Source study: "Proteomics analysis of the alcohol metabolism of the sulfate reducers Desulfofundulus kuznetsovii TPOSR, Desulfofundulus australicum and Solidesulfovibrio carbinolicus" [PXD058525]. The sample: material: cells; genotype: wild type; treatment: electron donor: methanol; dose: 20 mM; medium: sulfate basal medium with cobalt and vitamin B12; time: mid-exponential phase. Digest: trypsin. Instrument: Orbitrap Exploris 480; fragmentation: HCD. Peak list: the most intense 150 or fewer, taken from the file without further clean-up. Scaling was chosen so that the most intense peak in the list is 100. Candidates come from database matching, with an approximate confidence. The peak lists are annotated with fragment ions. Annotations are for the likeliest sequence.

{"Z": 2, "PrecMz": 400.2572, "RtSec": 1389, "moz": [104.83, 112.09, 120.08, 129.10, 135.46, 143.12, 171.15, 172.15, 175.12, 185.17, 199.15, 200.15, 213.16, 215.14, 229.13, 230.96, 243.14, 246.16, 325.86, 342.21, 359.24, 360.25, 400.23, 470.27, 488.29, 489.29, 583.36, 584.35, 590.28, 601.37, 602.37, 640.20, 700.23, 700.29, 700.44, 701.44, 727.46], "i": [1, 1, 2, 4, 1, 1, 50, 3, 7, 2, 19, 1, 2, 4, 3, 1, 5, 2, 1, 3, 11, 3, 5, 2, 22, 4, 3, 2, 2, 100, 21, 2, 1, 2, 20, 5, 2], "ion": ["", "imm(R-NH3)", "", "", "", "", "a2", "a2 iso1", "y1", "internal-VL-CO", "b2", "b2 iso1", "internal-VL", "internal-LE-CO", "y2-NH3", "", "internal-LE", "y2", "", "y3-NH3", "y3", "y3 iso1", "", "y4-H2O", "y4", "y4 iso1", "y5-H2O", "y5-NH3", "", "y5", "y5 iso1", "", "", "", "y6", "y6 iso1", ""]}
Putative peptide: VVLELAR (high, 99%)
Modified residues: none | Theoretical neutral mass: 798.4963 Da | Mass error: +4.4 ppm | From protein: Terminase small subunit (C3Y92_19425, A0A4P6HQF2) | Protein positions: 67-73 | Neutral mass: 798.500 Da | Residues whose order the peaks leave open: none